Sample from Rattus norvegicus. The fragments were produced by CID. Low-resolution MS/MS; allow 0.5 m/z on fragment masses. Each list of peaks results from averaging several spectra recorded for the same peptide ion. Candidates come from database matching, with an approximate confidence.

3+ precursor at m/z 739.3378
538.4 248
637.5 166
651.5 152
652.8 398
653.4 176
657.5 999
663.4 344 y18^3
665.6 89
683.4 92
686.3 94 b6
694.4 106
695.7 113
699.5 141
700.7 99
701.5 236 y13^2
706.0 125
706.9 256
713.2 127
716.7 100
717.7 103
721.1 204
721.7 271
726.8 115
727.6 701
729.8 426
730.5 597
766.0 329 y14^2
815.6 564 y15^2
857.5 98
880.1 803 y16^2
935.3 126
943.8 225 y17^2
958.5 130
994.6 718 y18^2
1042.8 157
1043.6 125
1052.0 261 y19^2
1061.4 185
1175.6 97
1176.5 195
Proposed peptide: IDTQEVEASSYLSYSDSGHK
Confidence: 90%
Formula: C94H142N24O38
Share of listed intensity explained: 34%
Bond coverage: 7 of 19
Order not fixed by the main ion series: A8-K20